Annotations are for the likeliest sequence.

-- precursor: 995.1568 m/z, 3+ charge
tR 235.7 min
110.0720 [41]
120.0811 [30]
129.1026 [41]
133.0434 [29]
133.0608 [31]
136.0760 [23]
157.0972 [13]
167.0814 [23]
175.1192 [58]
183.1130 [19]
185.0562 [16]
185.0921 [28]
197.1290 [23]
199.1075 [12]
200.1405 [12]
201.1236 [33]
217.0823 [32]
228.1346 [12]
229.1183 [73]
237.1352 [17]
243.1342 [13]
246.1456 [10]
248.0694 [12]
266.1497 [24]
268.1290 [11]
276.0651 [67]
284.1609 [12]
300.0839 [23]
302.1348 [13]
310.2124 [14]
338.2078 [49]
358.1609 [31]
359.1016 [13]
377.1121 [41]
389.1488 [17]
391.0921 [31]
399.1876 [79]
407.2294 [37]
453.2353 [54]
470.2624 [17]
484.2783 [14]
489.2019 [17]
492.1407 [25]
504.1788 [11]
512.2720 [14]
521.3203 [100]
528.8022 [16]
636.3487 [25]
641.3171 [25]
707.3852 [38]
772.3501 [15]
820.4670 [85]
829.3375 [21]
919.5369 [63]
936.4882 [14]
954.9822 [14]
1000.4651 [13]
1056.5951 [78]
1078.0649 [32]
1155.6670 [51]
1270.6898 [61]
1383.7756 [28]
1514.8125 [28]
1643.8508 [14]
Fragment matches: 175.1192 = y1, 521.3203 = y4, 636.3487 = y5, 707.3852 = y6, 820.4670 = y7, 919.5369 = y8, 1056.5951 = y9, 528.8022 = y9++, 1155.6670 = y10, 1270.6898 = y11, 1383.7756 = y12, 1514.8125 = y13, 1643.8508 = y14, 936.4882 = y16++, 1078.0649 = y19++, 338.2078 = b3, 453.2353 = b4, 829.3375 = b7, 197.1290 = a2, 310.2124 = a3, 157.0972 = int PS-CO, 167.0814 = int PS-H2O, 185.0921 = int PS, 199.1075 = int TP, 201.1236 = int LD-CO, 217.0823 = int DT, 229.1183 = int LD, 237.1352 = int VH, 243.1342 = int LE, 248.0694 = int DC(+57.02)-CO, 266.1497 = int PSV-H2O, 276.0651 = int DC(+57.02), 284.1609 = int PSV, 302.1348 = int SVD, 358.1609 = int DLE, 359.1016 = int C(+57.02)DT-H2O, 377.1121 = int C(+57.02)DT, 389.1488 = int LDC(+57.02), 391.0921 = int DC(+57.02)D, 399.1876 = int PSVD, 489.2019 = int DLEM, 492.1407 = int DC(+57.02)DT, 504.1788 = int LDC(+57.02)D, 512.2720 = int PSVDL, 641.3171 = int PSVDLE, 110.0720 = Imm-H, 120.0811 = Imm-F, 133.0434 = Imm-C(cam)
Likeliest peptide: (-17.03)-QLLDC(+57.02)DTPSVDLEMIDVHVLADAFKR
P(correct): 0.99
PTMs: cyclisation to pyroglutamate on the N-terminus and carbamidomethylation on C5; Theoretical neutral mass: 2982.4467 Da; Cleavages seen: 16 of 25; Order not fixed by the main ion series: Q1-L3, C5-T7, P8-V10, D11-L12, A23-K25

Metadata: Sample origin: Homo sapiens. Sample details: material: peripheral blood mononuclear cells; treatment: inflammatory stimulation; extract: cytoplasmic protein fraction; method: Q Exactive, shotgun LC-MS/MS. Digestion enzyme: trypsin. The method of fragmentation was HCD.